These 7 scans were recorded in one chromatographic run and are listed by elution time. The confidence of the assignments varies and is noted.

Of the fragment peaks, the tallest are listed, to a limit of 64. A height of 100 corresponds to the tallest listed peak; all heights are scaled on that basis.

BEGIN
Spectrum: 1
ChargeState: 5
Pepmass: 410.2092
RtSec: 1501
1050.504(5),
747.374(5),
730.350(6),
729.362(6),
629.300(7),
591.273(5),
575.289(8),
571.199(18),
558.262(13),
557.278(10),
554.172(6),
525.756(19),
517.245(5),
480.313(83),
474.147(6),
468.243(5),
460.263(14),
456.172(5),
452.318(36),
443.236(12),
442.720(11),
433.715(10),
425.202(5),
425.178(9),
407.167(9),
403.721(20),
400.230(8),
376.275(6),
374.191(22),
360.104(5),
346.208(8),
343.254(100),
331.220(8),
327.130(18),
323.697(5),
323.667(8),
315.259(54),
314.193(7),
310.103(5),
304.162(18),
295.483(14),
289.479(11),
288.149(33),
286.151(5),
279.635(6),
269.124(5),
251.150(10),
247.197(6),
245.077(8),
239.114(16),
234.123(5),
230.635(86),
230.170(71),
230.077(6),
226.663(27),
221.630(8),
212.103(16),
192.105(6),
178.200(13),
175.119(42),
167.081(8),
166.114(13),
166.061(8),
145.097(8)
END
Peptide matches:
1. [TMT6plex]-LHPNDEDIHTAN[Deamidated]ERR - high
Modified residues: a TMT 6/10/11-plex tag on the N-terminus and deamidation on N12
Calculated monoisotopic mass: 2046.0082 Da
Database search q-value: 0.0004
Residues whose order the peaks leave open: P3-N4
Annotated peaks:
166.11  y2++
175.12  y1
212.10  internal-PN
221.63  y3-H2O++
230.08  internal-ND
230.17  intact tag
230.64  y3++
239.11  internal-HT
245.08  internal-DE
251.15  internal-IH
279.64  y4-NH3++
286.15  internal-ER
288.15  y4++
295.48  y7+++
314.19  y2-NH3
315.26  a1
323.67  y5++
327.13  internal-PND
331.22  y2
343.25  b1
346.21  b4++
360.10  internal-DED
374.19  y6++
403.72  b5++
425.18  internal-HTAN[Deamidated]
433.72  y7-H2O++
442.72  y7++
443.24  y3-NH3
452.32  a2
456.17  internal-PNDE
460.26  y3
468.24  b6++
474.15  internal-NDED
480.31  b2
517.25  b7-NH3++
525.76  b7++
557.28  y4-H2O
558.26  y4-NH3
571.20  internal-PNDED
575.29  y4
629.30  y5-NH3
729.36  y6-H2O
730.35  y6-NH3
747.37  y6
1050.50  b7

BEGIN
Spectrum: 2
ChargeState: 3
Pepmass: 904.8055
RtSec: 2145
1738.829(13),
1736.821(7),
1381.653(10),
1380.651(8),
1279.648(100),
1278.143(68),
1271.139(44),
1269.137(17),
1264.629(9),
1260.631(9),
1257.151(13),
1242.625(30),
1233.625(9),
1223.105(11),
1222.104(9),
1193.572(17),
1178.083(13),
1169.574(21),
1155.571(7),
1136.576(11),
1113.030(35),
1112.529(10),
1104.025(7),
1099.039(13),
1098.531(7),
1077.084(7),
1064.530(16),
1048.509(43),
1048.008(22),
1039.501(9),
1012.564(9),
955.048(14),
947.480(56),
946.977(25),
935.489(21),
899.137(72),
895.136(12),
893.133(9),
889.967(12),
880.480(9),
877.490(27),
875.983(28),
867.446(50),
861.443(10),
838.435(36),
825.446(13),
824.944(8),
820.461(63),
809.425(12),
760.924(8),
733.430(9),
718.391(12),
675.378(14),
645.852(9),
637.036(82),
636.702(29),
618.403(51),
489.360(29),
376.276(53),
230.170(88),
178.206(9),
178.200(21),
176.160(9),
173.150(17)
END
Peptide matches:
1. LSSGSEEDK[TMT6plex]K[TMT6plex]EEDSDEIK[TMT6plex] - fairly high
Modified residues: a TMT 6/10/11-plex tag on K9, a TMT 6/10/11-plex tag on K10 and a TMT 6/10/11-plex tag on K18
Calculated monoisotopic mass: 2711.3957 Da
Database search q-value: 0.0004
Residues whose order the peaks leave open: L1-K10
Annotated peaks:
230.17  intact tag
376.28  y1
489.36  y2
618.40  y3
733.43  y4
820.46  y5
824.94  b11++
825.45  b11++ M+1
899.14  precursor-NH3+++
935.49  y6
946.98  b13++
947.48  b13++ M+1
1039.50  b15-NH3++
1048.01  b15++
1048.51  b15++ M+1
1064.53  y7
1104.03  b16-NH3++
1112.53  b16++
1193.57  y8

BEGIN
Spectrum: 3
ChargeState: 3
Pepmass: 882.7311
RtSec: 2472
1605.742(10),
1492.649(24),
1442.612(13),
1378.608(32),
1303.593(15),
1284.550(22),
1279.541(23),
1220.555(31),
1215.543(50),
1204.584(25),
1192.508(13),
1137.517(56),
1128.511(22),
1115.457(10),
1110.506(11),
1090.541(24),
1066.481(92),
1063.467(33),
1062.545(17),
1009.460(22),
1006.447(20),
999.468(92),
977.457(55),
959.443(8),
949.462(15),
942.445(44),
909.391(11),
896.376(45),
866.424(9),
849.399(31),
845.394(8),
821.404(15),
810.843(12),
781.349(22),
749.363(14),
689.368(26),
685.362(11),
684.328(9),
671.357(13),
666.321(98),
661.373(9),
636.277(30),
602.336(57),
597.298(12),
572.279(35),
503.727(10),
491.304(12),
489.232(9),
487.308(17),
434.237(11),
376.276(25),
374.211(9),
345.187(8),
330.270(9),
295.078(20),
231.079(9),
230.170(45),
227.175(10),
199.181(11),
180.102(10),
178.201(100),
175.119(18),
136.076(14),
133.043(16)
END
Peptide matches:
1. K[TMT6plex]EDSC[Carbamidomethyl]QLNYSEGPC[Carbamidomethyl]LGM[Oxidation]QER - high
Modified residues: a TMT 6/10/11-plex tag on K1, carbamidomethylation on C5, carbamidomethylation on C14 and oxidation on M17
Calculated monoisotopic mass: 2645.1723 Da
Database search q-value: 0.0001
Residues whose order the peaks leave open: K1-E2, G16-E19
Annotated peaks:
133.04  imm. C(cam)
136.08  imm. Y
175.12  y1
230.17  intact tag
330.27  a1
345.19  b4++
487.31  b2
489.23  b6++
503.73  y8++
572.28  y5-CH4SO
602.34  b3
636.28  y5
661.37  a4
671.36  b4-H2O
684.33  b9++
685.36  y6-CH4SO
689.37  b4
749.36  y6
821.40  a5
845.39  y7-CH4SO
849.40  b5
909.39  y7
942.45  y8-CH4SO
949.46  a6
959.44  b6-H2O
977.46  b6
999.47  y9-CH4SO
1006.45  y8
1062.55  a7
1063.47  y9
1090.54  b7
1128.51  y10-CH4SO
1192.51  y10
1204.58  b8
1215.54  y11-CH4SO
1279.54  y11
1378.61  y12-CH4SO
1442.61  y12
1492.65  y13-CH4SO
1605.74  y14-CH4SO

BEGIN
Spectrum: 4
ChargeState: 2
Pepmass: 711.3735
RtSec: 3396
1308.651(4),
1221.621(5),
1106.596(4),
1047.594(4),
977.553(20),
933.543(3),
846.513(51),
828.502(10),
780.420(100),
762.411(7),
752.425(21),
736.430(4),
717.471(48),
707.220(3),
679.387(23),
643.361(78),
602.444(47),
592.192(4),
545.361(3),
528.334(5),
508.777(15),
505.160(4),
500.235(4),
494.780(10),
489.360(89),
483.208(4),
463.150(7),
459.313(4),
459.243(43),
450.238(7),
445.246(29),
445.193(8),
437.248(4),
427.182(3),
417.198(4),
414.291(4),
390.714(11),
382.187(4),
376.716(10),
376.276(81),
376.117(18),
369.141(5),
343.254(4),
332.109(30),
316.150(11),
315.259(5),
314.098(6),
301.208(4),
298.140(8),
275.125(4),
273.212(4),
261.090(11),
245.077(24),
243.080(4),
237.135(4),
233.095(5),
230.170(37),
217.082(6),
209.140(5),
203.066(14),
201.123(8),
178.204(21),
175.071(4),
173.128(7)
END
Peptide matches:
1. ISDEMEDIIK[TMT6plex] - high
Modified residues: a TMT 6/10/11-plex tag on K10
Calculated monoisotopic mass: 1420.7322 Da
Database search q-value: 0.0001
Residues whose order the peaks leave open: none
Annotated peaks:
173.13  a2
201.12  b2
230.17  intact tag
298.14  b3-H2O
314.10  internal-SDE-H2O
316.15  b3
332.11  internal-SDE
376.12  internal-DEM
376.28  y1
417.20  a4
427.18  b4-H2O
445.19  b4
463.15  internal-SDEM
489.36  y2
505.16  internal-DEME
602.44  y3
717.47  y4
828.50  y5-H2O
846.51  y5
977.55  y6
1106.60  y7
1221.62  y8
1308.65  y9

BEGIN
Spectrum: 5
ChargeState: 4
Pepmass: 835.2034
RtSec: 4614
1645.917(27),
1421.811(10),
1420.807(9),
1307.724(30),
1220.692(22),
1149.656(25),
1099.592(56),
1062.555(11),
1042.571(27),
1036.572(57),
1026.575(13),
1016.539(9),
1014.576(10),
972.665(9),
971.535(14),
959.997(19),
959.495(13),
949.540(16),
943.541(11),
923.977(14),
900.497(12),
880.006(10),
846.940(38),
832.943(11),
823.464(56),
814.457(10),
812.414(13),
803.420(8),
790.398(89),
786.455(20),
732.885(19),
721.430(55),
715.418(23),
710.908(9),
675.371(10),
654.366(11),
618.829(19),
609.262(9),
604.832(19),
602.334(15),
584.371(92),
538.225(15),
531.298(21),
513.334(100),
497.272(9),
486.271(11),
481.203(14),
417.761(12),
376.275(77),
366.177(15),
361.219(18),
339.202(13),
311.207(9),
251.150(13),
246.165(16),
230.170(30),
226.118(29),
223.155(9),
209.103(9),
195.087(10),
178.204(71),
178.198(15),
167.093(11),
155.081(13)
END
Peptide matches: not identified

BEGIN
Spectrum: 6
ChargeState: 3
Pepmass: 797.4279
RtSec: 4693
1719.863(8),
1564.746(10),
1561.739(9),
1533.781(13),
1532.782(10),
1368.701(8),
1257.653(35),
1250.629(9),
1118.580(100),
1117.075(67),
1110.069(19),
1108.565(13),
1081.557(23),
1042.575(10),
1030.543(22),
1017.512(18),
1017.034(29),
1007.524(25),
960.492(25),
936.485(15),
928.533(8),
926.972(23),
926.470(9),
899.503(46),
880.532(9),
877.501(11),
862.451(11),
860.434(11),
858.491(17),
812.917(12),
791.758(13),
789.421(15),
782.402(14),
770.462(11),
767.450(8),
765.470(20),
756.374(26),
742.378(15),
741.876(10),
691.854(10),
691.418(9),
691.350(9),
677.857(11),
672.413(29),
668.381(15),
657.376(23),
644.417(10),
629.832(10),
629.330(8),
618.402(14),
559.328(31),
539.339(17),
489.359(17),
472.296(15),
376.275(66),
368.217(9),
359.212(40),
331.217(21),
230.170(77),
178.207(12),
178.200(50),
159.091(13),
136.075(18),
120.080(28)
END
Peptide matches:
1. [TMT6plex]-EISLWFQPEELVEYK[TMT6plex] + a sodium ion in place of a proton (+21.982 Da) (site open) - fairly high
Annotated peaks:
120.08  imm. F
136.08  imm. Y
159.09  imm. W
230.17  intact tag
331.22  a1
359.21  b1
376.28  y1
472.30  b2
539.34  y2
559.33  b3
629.33  y8++
629.83  y8++ M+1
644.42  a4
668.38  y3
672.41  b4
767.45  y4
791.76  precursor-NH3+++
858.49  b5
880.53  y5
1007.52  y14-H2O++
1257.65  y8
1532.78  y10
1533.78  y10 M+1

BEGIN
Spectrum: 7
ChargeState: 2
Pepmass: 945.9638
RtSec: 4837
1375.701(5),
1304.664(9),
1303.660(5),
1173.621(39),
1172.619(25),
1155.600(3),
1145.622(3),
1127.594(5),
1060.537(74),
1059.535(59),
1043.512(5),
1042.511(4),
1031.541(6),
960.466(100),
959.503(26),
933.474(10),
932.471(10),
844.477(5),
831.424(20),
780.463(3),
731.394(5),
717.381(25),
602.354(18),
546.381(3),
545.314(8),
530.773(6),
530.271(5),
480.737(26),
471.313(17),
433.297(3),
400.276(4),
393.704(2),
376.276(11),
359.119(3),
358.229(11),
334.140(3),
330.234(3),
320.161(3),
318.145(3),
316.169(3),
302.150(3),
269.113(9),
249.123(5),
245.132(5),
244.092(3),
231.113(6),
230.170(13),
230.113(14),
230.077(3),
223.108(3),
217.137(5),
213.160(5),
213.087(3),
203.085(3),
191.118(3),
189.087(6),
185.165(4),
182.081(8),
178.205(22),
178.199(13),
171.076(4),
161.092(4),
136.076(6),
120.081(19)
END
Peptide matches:
1. [TMT6plex]-QLMDNEVLMAFTSY - high
Modified residues: a TMT 6/10/11-plex tag on the N-terminus
Calculated monoisotopic mass: 1889.9106 Da
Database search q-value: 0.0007
Residues whose order the peaks leave open: A10-T12
Annotated peaks:
120.08  imm. F
136.08  imm. Y
161.09  internal-TS-CO
171.08  internal-TS-H2O
182.08  y1
185.17  internal-VL-CO
189.09  internal-TS
203.09  internal-MA
213.16  internal-VL
217.14  internal-LM-CO
230.08  internal-DN
230.17  intact tag
231.11  internal-FT-H2O
244.09  internal-NE
245.13  internal-LM
249.12  internal-FT
269.11  y2
302.15  internal-AFT-H2O
316.17  internal-LMA
320.16  internal-AFT
330.23  a1
358.23  b1
359.12  internal-DNE
471.31  b2
602.35  b3
717.38  b4
831.42  b5
932.47  a6
933.47  a6 M+1
960.47  b6
1031.54  a7
1042.51  b7-NH3
1043.51  b7-NH3 M+1
1059.54  b7
1060.54  b7 M+1
1155.60  b8-NH3
1172.62  b8
1303.66  b9

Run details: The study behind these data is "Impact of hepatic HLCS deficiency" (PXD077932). Source organism: Mus musculus. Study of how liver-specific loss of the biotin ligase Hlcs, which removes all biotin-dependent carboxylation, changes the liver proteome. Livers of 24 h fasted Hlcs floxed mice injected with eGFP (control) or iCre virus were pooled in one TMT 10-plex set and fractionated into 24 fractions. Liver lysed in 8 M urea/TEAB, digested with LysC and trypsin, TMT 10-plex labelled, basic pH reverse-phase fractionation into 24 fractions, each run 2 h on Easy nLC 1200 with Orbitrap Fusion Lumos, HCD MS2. Sample details: run type: fraction series; material: liver; genotype: Hlcs floxed; time: 24 h fasted; tmt mix: eGFP-injected control and iCre-injected Hlcs liver knockout; fraction: 7. The digesting enzyme was trypsin. Run on Orbitrap Fusion Lumos, fragmented with HCD.